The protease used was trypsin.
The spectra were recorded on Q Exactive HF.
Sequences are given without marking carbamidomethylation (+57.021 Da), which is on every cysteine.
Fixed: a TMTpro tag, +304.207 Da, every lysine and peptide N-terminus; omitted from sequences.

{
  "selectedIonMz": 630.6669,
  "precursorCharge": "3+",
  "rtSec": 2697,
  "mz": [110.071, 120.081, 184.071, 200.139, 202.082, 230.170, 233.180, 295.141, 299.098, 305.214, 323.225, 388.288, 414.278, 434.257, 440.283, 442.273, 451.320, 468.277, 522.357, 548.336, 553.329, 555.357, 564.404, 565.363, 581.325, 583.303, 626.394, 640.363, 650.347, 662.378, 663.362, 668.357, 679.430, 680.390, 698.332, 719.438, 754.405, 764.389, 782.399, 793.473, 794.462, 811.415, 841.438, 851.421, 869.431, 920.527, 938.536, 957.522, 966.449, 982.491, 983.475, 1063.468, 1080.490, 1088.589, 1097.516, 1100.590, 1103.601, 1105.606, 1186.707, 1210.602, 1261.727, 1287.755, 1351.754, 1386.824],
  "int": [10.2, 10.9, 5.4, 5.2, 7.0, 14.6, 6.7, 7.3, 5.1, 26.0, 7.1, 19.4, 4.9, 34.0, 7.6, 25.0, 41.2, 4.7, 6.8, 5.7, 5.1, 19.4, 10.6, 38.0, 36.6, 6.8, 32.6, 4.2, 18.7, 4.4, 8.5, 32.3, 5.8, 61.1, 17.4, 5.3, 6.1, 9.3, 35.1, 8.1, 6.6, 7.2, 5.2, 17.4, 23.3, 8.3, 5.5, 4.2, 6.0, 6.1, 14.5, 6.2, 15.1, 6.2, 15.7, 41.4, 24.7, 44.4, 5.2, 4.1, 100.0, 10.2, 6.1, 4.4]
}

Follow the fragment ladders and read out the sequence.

Precursor m/z = 630.6669, charge = 3+, neutral mass = 1888.979 Da.

The y ladder begins at 19.018 (water plus a proton) and is read from the C-terminus:
y1 451.320: +432.302 = K(+304.21)
y2 565.363: +114.043 = N
y3 680.390: +115.027 = D
y4 793.473: +113.083 = L/I
Remaining mass between the last y ion and MH+: 1096.51 = an unread stretch

b fragments, read from the N-terminus, starting with one proton (1.007):
b1 434.257: +433.250 = E with the terminal +304.21
b2 581.325: +147.068 = F
b3 668.357: +87.032 = S
b4 782.399: +114.042 = N
b5 869.431: +87.032 = S
b6 983.475: +114.044 = N
b7 1097.516: +114.041 = N
b8 1210.602: +113.086 = L/I
Difference between MH+ less water and the last b ion: 661.37 = an unread stretch

For the matched peptide, EFSNSNNLDNK, the calculated mass is 1888.978 Da. Telling L from I takes more than these masses.

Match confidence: secure, 99%
Explained peaks: 120.081 = imm F; 184.071 = internal SN-18; 202.082 = internal SN; 305.214 = intact tag; 434.257 = b1; 451.320 = y1; 548.336 = y2-17; 553.329 = a2; 565.363 = y2; 581.325 = b2; 640.363 = a3; 650.347 = b3-18; 662.378 = y3-18; 663.362 = y3-17; 668.357 = b3; 680.390 = y3; 754.405 = a4; 764.389 = b4-18; 782.399 = b4; 793.473 = y4; 841.438 = a5; 851.421 = b5-18; 869.431 = b5; 966.449 = b6-17; 983.475 = b6; 1080.490 = b7-17; 1097.516 = b7; 1210.602 = b8